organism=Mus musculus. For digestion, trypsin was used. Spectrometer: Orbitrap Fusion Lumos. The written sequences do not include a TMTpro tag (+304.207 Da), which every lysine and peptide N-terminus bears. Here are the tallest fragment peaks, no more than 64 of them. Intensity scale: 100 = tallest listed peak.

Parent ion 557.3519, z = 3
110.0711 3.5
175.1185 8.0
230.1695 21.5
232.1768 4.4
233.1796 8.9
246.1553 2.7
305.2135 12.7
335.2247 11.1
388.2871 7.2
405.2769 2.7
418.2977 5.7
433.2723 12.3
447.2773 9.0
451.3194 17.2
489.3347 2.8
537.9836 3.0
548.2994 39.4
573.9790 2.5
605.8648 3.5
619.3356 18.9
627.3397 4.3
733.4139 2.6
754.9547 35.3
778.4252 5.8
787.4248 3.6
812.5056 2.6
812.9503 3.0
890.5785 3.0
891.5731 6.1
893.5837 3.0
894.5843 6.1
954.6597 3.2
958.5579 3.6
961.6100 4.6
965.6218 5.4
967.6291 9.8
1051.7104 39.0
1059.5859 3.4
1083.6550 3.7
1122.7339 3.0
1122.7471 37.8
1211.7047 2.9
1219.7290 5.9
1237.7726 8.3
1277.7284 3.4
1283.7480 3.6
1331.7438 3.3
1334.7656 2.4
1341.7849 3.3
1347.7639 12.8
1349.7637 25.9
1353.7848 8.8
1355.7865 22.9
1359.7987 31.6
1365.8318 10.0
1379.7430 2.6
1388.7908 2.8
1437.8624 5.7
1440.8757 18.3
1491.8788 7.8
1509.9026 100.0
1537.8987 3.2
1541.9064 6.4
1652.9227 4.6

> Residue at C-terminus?
That is lysine (K).

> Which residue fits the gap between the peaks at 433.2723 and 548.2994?
The residue mass of aspartate (D) is 115.0269, which matches the gap of 115.0271.

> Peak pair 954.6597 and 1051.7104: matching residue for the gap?
A difference of 97.0507 is observed; it matches proline (P), residue mass 97.0528.

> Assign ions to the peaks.
548.2994 [b2] | 1051.7104 [y4] | 1122.7471 [y5] | 619.3356 [b3] | 451.3194 [y1] | 305.2135 [cleaved tag] | 433.2723 [b1] | 1237.7726 [y6] | 1219.7290 [b6] | 787.4248 [b5] | 954.6597 [y3] | 405.2769 [a1]

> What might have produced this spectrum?
QDAPAKK - 0.99

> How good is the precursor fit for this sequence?
-0.3 ppm, based on a calculated m/z of 557.3521.

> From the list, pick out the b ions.
b1, b2, b3, b5 and b6.

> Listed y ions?
y1, y3, y4, y5 and y6.